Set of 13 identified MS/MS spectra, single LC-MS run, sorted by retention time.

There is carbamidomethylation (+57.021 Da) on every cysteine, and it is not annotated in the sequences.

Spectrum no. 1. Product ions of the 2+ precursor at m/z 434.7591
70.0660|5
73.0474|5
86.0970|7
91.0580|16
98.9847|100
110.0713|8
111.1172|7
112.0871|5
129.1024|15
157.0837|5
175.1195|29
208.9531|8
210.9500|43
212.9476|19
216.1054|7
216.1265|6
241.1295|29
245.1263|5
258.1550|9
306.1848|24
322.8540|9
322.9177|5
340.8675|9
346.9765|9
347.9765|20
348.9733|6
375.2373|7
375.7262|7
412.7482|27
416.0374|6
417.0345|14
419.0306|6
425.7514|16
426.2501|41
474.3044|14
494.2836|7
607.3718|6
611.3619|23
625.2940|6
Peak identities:
m/z 175.1195: y1 +R
m/z 375.2373: y3 +IS
m/z 474.3044: y4 +V
m/z 611.3619: y5 +H
m/z 306.1848: y5²⁺
m/z 258.1550: b2 +TR
m/z 494.2836: b4 +HV
m/z 607.3718: b5 +I
m/z 245.1263: y2-NH3
m/z 375.7262: y6-NH3²⁺
m/z 241.1295: b2-NH3
m/z 425.7514: parent-H2O²⁺
m/z 426.2501: parent-NH3²⁺
m/z 86.0970: Imm-L/I
m/z 110.0713: Imm-H
m/z 112.0871: Imm-R-NH3
Leading candidate: TRHVISR
Posterior probability: 99%
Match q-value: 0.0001 | From protein: NAD(P)(+) transhydrogenase (Si-specific) (sthA, Q0RCP8) | Protein's organism: Frankia alni | Observed mass: 867.504 Da | Residues whose order the peaks leave open: T1-R2

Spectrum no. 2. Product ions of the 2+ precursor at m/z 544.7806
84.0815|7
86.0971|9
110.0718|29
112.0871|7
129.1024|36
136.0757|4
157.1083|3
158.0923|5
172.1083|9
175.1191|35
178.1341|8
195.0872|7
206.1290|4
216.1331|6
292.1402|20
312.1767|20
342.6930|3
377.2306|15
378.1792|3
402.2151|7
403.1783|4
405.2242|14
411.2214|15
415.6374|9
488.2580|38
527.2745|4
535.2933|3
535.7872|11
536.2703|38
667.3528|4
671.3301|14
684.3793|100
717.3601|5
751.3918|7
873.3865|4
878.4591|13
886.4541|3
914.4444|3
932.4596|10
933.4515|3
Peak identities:
m/z 175.1191: y1 +R
m/z 717.3601: y7
m/z 932.4596: y10 +GSA
m/z 751.3918: b9
m/z 914.4444: b10 +Y
m/z 157.1083: y1-H2O
m/z 158.0923: y1-NH3
m/z 378.1792: y3-NH3
m/z 886.4541: a10
m/z 535.7872: parent-H2O²⁺
m/z 536.2703: parent-NH3²⁺
m/z 112.0871: Imm-R-NH3
m/z 136.0757: Imm-Y
Leading candidate: RGSAPGPAGYR
Posterior probability: 90%
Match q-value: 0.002 | From protein: acetyl-CoA carboxytransferase (FRAAL1154, Q0RRK2) | Protein's organism: Frankia alni | Observed mass: 1087.547 Da | Residues whose order the peaks leave open: G2-A4, P5-G9
Apparently also in the isolation window: LPGHPVGQQR [z=2] - b4 405.2242, y4 488.2580, y6 684.3793, y8 878.4591

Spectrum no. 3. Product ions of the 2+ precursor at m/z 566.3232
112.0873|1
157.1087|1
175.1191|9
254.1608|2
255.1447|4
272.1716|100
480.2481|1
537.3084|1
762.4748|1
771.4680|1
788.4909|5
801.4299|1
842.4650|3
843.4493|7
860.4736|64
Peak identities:
m/z 175.1191: y1 +R
m/z 272.1716: y2 +P
m/z 254.1608: b2 +RP
m/z 860.4736: b8
m/z 157.1087: y1-H2O
m/z 255.1447: y2-NH3
m/z 842.4650: b8-H2O
m/z 843.4493: b8-NH3
m/z 112.0873: Imm-R-NH3
Leading candidate: RPAHALVDPR
Posterior probability: 90%
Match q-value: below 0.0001 | From protein: Pyruvate carboxylase (FRAAL0680, Q0RSV0) | Protein's organism: Frankia alni | Observed mass: 1130.632 Da | Residues whose order the peaks leave open: R1-P2, A3-D8

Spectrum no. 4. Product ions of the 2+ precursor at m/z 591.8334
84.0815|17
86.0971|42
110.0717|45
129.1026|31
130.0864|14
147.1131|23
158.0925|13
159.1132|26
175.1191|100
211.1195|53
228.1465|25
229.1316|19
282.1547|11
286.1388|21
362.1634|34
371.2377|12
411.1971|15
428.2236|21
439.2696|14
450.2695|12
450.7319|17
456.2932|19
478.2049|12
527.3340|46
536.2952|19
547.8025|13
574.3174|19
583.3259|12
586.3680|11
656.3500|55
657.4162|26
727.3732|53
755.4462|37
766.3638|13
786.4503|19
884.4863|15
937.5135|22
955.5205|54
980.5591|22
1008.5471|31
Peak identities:
m/z 175.1191: y1 +R
m/z 456.2932: y4 +PLA
m/z 527.3340: y5 +A
m/z 755.4462: y7 +VE
m/z 884.4863: y8 +E
m/z 955.5205: y9 +A
m/z 228.1465: b2 +AR
m/z 428.2236: b4 +AE
m/z 727.3732: b7 +VEA
m/z 937.5135: b9 +PL
m/z 1008.5471: b10 +A
m/z 158.0925: y1-NH3
m/z 229.1316: y2-NH3
m/z 439.2696: y4-NH3
m/z 547.8025: y10-NH3²⁺
m/z 211.1195: b2-NH3
m/z 282.1547: b3-NH3
m/z 411.1971: b4-NH3
m/z 980.5591: a10
m/z 583.3259: parent-NH3²⁺
m/z 86.0971: Imm-L/I
Leading candidate: ARAEVEAPLAR
Posterior probability: 99%
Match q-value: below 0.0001 | From protein: GntR-family transcriptional regulator (FRAAL3126, Q0RL35) | Protein's organism: Frankia alni | Observed mass: 1181.652 Da | Residues whose order the peaks leave open: A1-R2, V5-E6, P8-L9

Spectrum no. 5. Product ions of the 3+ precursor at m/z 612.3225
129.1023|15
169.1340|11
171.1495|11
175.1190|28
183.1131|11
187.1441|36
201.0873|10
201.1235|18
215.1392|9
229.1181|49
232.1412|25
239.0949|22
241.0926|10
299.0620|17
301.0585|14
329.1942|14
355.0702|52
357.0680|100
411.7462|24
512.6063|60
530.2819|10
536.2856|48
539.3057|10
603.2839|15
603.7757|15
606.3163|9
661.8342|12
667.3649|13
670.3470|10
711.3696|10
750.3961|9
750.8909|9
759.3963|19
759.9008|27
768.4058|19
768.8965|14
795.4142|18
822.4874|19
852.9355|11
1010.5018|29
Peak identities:
m/z 175.1190: y1 +R
m/z 232.1412: y2 +G
m/z 670.3470: y11²⁺
m/z 768.4058: y13²⁺ +PV
m/z 512.6063: y13³⁺
m/z 536.2856: y14³⁺ +A
m/z 229.1181: b2 +LD
m/z 661.8342: y11-NH3²⁺
m/z 711.3696: y12-NH3²⁺
m/z 759.3963: y13-H2O²⁺
m/z 795.4142: y14-NH3²⁺
m/z 201.1235: a2
m/z 606.3163: parent-H2O³⁺
m/z 759.9008: y13-H2O²⁺ 13C
Leading candidate: LDAPVTLHVDRDRDGR
Posterior probability: 90%
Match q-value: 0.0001 | From protein: Acyl-CoA thioesterase II (FRAAL3002, Q0RLF8) | Protein's organism: Frankia alni | Observed mass: 1833.946 Da | Residues whose order the peaks leave open: L1-D2, P4-V5, T6-D14

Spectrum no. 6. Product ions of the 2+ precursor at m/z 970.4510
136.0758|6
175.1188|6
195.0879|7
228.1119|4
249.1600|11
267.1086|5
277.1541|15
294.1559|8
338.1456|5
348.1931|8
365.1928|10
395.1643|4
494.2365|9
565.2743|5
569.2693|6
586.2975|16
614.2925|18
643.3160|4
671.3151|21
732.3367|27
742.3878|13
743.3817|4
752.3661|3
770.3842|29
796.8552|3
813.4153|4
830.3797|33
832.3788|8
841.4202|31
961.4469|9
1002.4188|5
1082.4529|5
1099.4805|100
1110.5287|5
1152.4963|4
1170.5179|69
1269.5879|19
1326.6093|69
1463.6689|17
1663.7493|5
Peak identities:
m/z 175.1188: y1 +R
m/z 569.2693: y5
m/z 830.3797: y7 +FN
m/z 1002.4188: y9 +GD
m/z 1099.4805: y10 +P
m/z 1170.5179: y11 +A
m/z 1269.5879: y12 +V
m/z 1326.6093: y13 +G
m/z 1463.6689: y14 +H
m/z 732.3367: y14²⁺
m/z 796.8552: y15²⁺ +E
m/z 1663.7493: y16 +A
m/z 832.3788: y16²⁺
m/z 277.1541: b2 +YL
m/z 348.1931: b3 +A
m/z 614.2925: b5 +EH
m/z 671.3151: b6 +G
m/z 770.3842: b7 +V
m/z 841.4202: b8 +A
m/z 1110.5287: b11 +PGD
m/z 1082.4529: y10-NH3
m/z 752.3661: b7-H2O
m/z 249.1600: a2
m/z 586.2975: a5
m/z 643.3160: a6
m/z 742.3878: a7
m/z 961.4469: parent-H2O²⁺
m/z 195.0879: int. HG
m/z 267.1086: int. EH
m/z 294.1559: int. HGV
m/z 338.1456: int. AEH
m/z 365.1928: int. HGVA
m/z 395.1643: int. AEHG
m/z 136.0758: Imm-Y
Leading candidate: YLAEHGVAPGDFNSYGSR
Posterior probability: 99%
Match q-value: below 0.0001 | From protein: Aconitate hydratase A (acnA, Q0RP21) | Protein's organism: Frankia alni | Observed mass: 1938.887 Da | Residues whose order the peaks leave open: Y1-L2, G10-D11, F12-N13, S14-S17

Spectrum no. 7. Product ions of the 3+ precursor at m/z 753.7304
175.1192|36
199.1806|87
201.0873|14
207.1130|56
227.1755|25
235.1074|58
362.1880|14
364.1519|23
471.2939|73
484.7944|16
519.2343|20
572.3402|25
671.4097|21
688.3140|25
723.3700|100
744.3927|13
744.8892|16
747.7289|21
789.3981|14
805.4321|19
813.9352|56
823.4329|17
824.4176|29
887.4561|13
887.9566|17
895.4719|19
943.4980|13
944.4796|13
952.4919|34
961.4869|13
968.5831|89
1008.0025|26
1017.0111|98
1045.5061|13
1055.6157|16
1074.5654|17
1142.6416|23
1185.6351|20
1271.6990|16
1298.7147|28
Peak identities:
m/z 175.1192: y1 +R
m/z 723.3700: y6
m/z 362.1880: y6²⁺
m/z 824.4176: y7 +T
m/z 961.4869: y8 +H
m/z 1074.5654: y9 +L
m/z 813.9352: y14²⁺
m/z 895.4719: y15²⁺ +Y
m/z 952.4919: y16²⁺ +N
m/z 1017.0111: y17²⁺ +E
m/z 227.1755: b2 +LI
m/z 943.4980: b8
m/z 1185.6351: b10 +LE
m/z 1298.7147: b11 +L
m/z 805.4321: y14-NH3²⁺
m/z 1008.0025: y17-H2O²⁺
m/z 199.1806: a2
m/z 747.7289: parent-H2O³⁺
Leading candidate: LIENYPGRLELHTPWHAGR
Posterior probability: 99%
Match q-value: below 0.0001 | From protein: Haloacid dehalogenase (FRAAL6699, Q0RB66) | Protein's organism: Frankia alni | Observed mass: 2258.169 Da | Residues whose order the peaks leave open: P6-R8, L9-E10, P14-G18
Apparently also in the isolation window: YAESSPSIVTPLNK [z=2] - b2 235.1074, b3 364.1519, y4 471.2939, y5 572.3402, y6 671.4097, y9 968.5831, y10 1055.6157, y11 1142.6416

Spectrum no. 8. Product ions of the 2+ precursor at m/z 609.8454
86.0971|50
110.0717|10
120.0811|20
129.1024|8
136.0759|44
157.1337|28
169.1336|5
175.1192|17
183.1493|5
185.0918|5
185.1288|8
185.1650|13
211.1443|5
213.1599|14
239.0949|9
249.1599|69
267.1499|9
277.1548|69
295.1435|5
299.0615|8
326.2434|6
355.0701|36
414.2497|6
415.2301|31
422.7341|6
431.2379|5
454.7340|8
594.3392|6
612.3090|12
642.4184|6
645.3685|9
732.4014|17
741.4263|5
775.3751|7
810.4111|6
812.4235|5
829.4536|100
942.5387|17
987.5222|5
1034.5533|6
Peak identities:
m/z 175.1192: y1 +R
m/z 431.2379: y4 +NAA
m/z 645.3685: y6 +TL
m/z 732.4014: y7 +S
m/z 829.4536: y8 +P
m/z 415.2301: y8²⁺
m/z 942.5387: y9 +L
m/z 277.1548: b2 +IY
m/z 812.4235: y8-NH3
m/z 249.1599: a2
m/z 183.1493: int. LP-CO
m/z 185.0918: int. PS
m/z 211.1443: int. LP
m/z 86.0971: Imm-L/I
m/z 136.0759: Imm-Y
Leading candidate: IYLPSTLNAAR
Posterior probability: 99%
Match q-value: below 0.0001 | From protein: Uncharacterized protein (FRAAL1316, Q0RR46) | Protein's organism: Frankia alni | Observed mass: 1217.676 Da | Residues whose order the peaks leave open: I1-Y2, T6-L7, N8-A10

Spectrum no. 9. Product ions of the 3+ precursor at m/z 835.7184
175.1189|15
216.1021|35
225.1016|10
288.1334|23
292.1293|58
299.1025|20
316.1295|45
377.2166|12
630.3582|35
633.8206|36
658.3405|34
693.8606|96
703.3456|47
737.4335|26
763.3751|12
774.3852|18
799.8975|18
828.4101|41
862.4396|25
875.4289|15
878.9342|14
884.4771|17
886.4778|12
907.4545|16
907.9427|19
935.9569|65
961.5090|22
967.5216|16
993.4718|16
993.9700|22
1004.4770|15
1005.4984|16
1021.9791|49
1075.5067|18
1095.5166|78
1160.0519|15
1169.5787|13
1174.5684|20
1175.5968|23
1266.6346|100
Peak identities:
m/z 175.1189: y1 +R
m/z 630.3582: y6
m/z 1005.4984: y9 +PYD
m/z 658.3405: y12²⁺ +PGR
m/z 693.8606: y13²⁺ +A
m/z 799.8975: y15²⁺ +PD
m/z 828.4101: y16²⁺ +G
m/z 878.9342: y17²⁺ +T
m/z 907.4545: y18²⁺ +G
m/z 935.9569: y19²⁺ +G
m/z 993.4718: y20²⁺ +D
m/z 1021.9791: y21²⁺ +G
m/z 1095.5166: y22²⁺ +F
m/z 316.1295: b2 +WE
m/z 288.1334: a2
m/z 993.9700: y20²⁺ 13C
Leading candidate: WEFGDGGTGPDAPGRPYDSAISPR
Posterior probability: 99%
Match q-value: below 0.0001 | From protein: PKD domain-containing protein (FRAAL5177, Q0RFC9) | Protein's organism: Frankia alni | Observed mass: 2504.133 Da | Residues whose order the peaks leave open: W1-E2, P10-D11, P13-R15, P16-D18, S19-P23
Apparently also in the isolation window: VTHPDGGVVVVDVSAAETAPACDLK [z=3] - y6 703.3456, b8 763.3751, y7 774.3852, b9 862.4396, y8 875.4289, b10 961.5090, y9 1004.4770, y10 1075.5067

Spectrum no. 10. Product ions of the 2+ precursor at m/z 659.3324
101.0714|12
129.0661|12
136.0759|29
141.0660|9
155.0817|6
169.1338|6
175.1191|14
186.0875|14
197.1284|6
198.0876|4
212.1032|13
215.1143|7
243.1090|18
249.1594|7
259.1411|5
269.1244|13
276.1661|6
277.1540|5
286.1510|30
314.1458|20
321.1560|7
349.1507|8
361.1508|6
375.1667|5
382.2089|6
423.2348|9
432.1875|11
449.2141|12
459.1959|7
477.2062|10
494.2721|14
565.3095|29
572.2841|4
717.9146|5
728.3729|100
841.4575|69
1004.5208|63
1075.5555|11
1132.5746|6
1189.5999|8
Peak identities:
m/z 175.1191: y1 +R
m/z 276.1661: y2 +T
m/z 423.2348: y3 +F
m/z 494.2721: y4 +A
m/z 565.3095: y5 +A
m/z 728.3729: y6 +Y
m/z 841.4575: y7 +I
m/z 1004.5208: y8 +Y
m/z 1075.5555: y9 +A
m/z 1132.5746: y10 +G
m/z 1189.5999: y11 +G
m/z 129.0661: b2 +GA
m/z 186.0875: b3 +G
m/z 243.1090: b4 +G
m/z 314.1458: b5 +A
m/z 477.2062: b6 +Y
m/z 259.1411: y2-NH3
m/z 459.1959: b6-H2O
m/z 572.2841: b7-H2O
m/z 101.0714: a2
m/z 215.1143: a4
m/z 286.1510: a5
m/z 449.2141: a6
m/z 249.1594: int. YI-CO
m/z 277.1540: int. YI
m/z 349.1507: int. GGAY
m/z 136.0759: Imm-Y
Leading candidate: GAGGAYIYAAFTR
Posterior probability: 99%
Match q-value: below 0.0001 | From protein: MABP domain-containing protein (FRAAL0413, Q0RTL0) | Protein's organism: Frankia alni | Observed mass: 1316.650 Da | Residues whose order the peaks leave open: G1-A2

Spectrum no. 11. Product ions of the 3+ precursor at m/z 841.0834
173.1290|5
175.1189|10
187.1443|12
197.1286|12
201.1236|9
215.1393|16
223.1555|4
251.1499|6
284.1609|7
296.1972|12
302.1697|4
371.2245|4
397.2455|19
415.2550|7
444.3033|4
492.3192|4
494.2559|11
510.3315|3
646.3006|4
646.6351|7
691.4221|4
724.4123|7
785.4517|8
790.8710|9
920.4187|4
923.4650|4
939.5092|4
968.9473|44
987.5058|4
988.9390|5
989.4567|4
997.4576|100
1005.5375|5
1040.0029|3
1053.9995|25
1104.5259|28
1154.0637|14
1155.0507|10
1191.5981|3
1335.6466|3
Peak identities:
m/z 175.1189: y1 +R
m/z 444.3033: y3 +LR
m/z 371.2245: y6²⁺ +PAE
m/z 790.8710: y13²⁺
m/z 920.4187: y15²⁺ +CV
m/z 968.9473: y16²⁺ +P
m/z 997.4576: y17²⁺ +G
m/z 1053.9995: y18²⁺ +I
m/z 1104.5259: y19²⁺ +T
m/z 1154.0637: y20²⁺ +V
m/z 215.1393: b2 +LT
m/z 415.2550: b4 +VT
m/z 724.4123: y6-NH3
m/z 988.9390: y17-NH3²⁺
m/z 197.1286: b2-H2O
m/z 296.1972: b3-H2O
m/z 397.2455: b4-H2O
m/z 510.3315: b5-H2O
m/z 187.1443: a2
m/z 173.1290: int. TV-CO
m/z 201.1236: int. TV
m/z 284.1609: int. TVT-H2O
m/z 302.1697: int. TVT
Leading candidate: LTVTIGPCVCAGCYEVPAELRR
Posterior probability: 90%
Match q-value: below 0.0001 | From protein: Purine nucleoside phosphorylase (FRAAL2201, Q0RNN6) | Protein's organism: Frankia alni | Observed mass: 2520.228 Da | Residues whose order the peaks leave open: L1-T2, C8-V9, C10-V16, P17-E19, L20-R21

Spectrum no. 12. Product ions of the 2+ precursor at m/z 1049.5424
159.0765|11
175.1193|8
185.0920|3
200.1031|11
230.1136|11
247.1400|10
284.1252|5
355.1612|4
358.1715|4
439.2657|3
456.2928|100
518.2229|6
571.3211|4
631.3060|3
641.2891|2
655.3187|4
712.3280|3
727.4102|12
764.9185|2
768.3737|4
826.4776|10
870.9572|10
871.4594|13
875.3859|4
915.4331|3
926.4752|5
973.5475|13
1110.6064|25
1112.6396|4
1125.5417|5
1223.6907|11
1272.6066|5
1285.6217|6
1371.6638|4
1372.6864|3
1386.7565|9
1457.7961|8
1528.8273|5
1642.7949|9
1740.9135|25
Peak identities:
m/z 175.1193: y1 +R
m/z 456.2928: y4 +PAL
m/z 571.3211: y5 +D
m/z 727.4102: y7 +GV
m/z 826.4776: y8 +V
m/z 973.5475: y9 +F
m/z 1110.6064: y10 +H
m/z 1223.6907: y11 +I
m/z 1386.7565: y12 +Y
m/z 1457.7961: y13 +A
m/z 1528.8273: y14 +A
m/z 764.9185: y14²⁺
m/z 1740.9135: y16 +PD
m/z 870.9572: y16²⁺
m/z 159.0765: b2 +SA
m/z 230.1136: b3 +A
m/z 358.1715: b4 +Q
m/z 641.2891: b7 +PDA
m/z 712.3280: b8 +A
m/z 875.3859: b9 +Y
m/z 1125.5417: b11 +IH
m/z 1272.6066: b12 +F
m/z 1371.6638: b13 +V
m/z 1642.7949: b16 +GVD
m/z 439.2657: y4-NH3
m/z 926.4752: y17-NH3²⁺
m/z 200.1031: int. AQ
m/z 284.1252: int. PDA
m/z 355.1612: int. PDAA
m/z 518.2229: int. PDAAY
m/z 631.3060: int. PDAAYI
m/z 871.4594: y16²⁺ 13C
Leading candidate: SAAQPDAAYIHFVGVDPALR
Posterior probability: 99%
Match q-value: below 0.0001 | From protein: N-acetyltransferase domain-containing protein (FRAAL3741, Q0RJC8) | Protein's organism: Frankia alni | Observed mass: 2097.070 Da | Residues whose order the peaks leave open: S1-A2, P5-D6, G14-V15, P17-L19

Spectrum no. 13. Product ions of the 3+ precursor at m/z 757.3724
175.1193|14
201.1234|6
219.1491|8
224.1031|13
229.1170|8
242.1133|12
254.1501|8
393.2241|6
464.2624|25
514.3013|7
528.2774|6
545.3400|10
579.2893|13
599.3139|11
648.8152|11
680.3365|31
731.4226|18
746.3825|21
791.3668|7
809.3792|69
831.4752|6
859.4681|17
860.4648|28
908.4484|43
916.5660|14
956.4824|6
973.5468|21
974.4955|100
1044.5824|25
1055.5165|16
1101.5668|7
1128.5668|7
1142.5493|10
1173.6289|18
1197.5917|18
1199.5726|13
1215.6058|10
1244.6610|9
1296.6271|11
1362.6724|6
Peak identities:
m/z 175.1193: y1 +R
m/z 393.2241: y3 +FA
m/z 464.2624: y4 +A
m/z 579.2893: y5 +D
m/z 680.3365: y6 +T
m/z 809.3792: y7 +E
m/z 908.4484: y8 +V
m/z 1055.5165: y9 +F
m/z 1142.5493: y10 +S
m/z 1199.5726: y11 +G
m/z 1296.6271: y12 +P
m/z 648.8152: y12²⁺
m/z 528.2774: b4
m/z 599.3139: b5 +A
m/z 746.3825: b6 +F
m/z 859.4681: b7 +L
m/z 974.4955: b8 +D
m/z 1128.5668: b10 +PG
m/z 1215.6058: b11 +S
m/z 1362.6724: b12 +F
m/z 791.3668: y7-H2O
m/z 956.4824: b8-H2O
m/z 1197.5917: b11-H2O
m/z 831.4752: a7
m/z 201.1234: int. LD-CO
m/z 224.1031: int. PGS-H2O
m/z 229.1170: int. LD
m/z 242.1133: int. PGS
Leading candidate: ERIEAFLDPGSFVETDAFAR
Posterior probability: 99%
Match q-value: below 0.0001 | From protein: Propionyl-CoA carboxylase beta chain (PCCase) (Propanoyl-CoA:carbon dioxide ligase) (pcc, Q0RRE6) | Protein's organism: Frankia alni | Observed mass: 2269.095 Da | Residues whose order the peaks leave open: E1-E4, F18-A19

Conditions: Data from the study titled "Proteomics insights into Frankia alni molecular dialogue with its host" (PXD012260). The sample derives from Frankia alni ACN14a. Digestion was done with trypsin. These spectra were measured on Q Exactive.